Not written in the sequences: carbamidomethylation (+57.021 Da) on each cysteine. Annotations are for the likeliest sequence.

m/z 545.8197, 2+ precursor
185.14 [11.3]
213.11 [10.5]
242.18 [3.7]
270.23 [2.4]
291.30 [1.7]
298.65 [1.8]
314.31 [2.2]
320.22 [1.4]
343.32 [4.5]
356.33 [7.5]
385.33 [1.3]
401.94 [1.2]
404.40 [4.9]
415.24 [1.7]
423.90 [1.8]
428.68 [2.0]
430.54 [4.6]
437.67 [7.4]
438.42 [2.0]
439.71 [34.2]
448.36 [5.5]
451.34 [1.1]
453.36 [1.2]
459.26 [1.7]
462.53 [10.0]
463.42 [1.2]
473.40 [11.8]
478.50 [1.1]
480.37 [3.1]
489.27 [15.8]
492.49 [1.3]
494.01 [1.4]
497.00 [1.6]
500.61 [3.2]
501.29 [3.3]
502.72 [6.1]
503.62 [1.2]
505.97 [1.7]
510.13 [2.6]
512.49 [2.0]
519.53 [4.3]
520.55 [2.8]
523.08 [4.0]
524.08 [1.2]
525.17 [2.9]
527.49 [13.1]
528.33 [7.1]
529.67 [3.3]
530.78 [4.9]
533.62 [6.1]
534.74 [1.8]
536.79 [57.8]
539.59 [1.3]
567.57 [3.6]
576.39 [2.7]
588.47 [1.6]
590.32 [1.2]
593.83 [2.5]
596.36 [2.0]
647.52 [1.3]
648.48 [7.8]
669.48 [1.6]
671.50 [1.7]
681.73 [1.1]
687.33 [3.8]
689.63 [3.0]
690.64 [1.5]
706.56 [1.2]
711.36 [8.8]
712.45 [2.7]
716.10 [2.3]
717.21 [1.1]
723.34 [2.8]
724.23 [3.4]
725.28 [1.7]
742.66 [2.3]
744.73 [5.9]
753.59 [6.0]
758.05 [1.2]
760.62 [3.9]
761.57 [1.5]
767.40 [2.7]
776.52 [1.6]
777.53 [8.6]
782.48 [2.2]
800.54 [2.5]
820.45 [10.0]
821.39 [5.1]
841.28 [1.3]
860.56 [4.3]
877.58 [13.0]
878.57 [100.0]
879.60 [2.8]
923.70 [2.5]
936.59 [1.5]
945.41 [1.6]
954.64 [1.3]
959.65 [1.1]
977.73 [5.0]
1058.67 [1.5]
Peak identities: 185.14 a2 | 213.11 b2 | 314.31 b3 | 404.40 y3 | 439.71 y7^2 | 489.27 y8^2 | 519.53 y4 | 536.79 parent-H2O^2 | 648.48 y5 | 687.33 b6 | 777.53 y6 | 782.48 b7-H2O | 800.54 b7 | 860.56 y7-H2O | 878.57 y7 | 879.60 y7 13C | 977.73 y8
Proposed peptide: IVTEEDLK(+8.01)K(+8.01)
Match confidence: 0.99
Mass error: -0.4 ppm; Explained intensity: 51%; Bonds covered: 7 of 8; Protein match: Uncharacterized protein (NWMN_1645, A0A0H3K8U0); Neutral mass: 1089.625 Da; Residues whose order the peaks leave open: none

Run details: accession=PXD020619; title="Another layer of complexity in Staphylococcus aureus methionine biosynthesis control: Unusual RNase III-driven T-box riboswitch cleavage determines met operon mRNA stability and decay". The sample was sourced from Staphylococcus aureus subsp. aureus str. Newman. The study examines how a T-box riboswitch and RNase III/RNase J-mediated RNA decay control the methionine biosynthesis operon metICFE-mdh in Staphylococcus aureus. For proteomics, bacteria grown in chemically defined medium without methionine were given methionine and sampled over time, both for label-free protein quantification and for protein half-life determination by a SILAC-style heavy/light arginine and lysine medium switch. Proteolysis was carried out with trypsin. Fragmentation was done with CID. Fragments were measured at unit resolution, so match them within 0.5 m/z.